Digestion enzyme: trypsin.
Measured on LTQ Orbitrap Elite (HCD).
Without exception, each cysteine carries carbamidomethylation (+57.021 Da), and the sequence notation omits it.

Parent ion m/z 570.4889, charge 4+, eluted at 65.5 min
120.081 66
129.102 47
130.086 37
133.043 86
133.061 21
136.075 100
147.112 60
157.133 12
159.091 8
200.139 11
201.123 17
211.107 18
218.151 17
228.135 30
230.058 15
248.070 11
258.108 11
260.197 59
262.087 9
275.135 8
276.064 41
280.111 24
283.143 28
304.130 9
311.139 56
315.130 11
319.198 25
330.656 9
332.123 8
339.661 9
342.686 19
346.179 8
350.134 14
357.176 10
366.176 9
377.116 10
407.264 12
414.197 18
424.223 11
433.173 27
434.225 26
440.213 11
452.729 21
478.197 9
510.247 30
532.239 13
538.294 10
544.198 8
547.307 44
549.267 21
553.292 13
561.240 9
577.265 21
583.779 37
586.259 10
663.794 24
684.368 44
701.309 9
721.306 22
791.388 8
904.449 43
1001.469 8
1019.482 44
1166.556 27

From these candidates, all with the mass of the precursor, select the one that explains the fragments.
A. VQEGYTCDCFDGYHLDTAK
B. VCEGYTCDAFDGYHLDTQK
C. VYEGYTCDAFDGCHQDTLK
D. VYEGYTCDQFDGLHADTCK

A, which is VQEGYTCDCFDGYHLDTAK.

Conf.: 99%
Labelled peaks: 120.08: Imm-F, 129.10: y1-H2O, 130.09: y1-NH3, 133.04: Imm-C(cam), 136.08: Imm-Y, 147.11: y1, 200.14: a2, 201.12: y2-NH3, 211.11: b2-NH3, 218.15: y2, 228.14: b2, 248.07: internal CD-CO, 258.11: internal QE, 262.09: internal TC, 276.06: internal CD, 283.14: y7+++, 315.13: internal QEG, 319.20: y3, 332.12: internal EGY-H2O, 342.69: y6++, 350.13: internal EGY, 357.18: b3, 366.18: internal HLD, 377.12: internal TCD, 414.20: b4, 424.22: y7++, 434.23: y4, 452.73: y8++, 478.20: internal QEGY, 510.25: y9++, 547.31: y5, 549.27: a5, 577.27: b5, 583.78: y10++, 663.79: y11++, 684.37: y6, 721.31: y12++, 904.45: y8, 1001.47: y9-H2O, 1019.48: y9, 1166.56: y10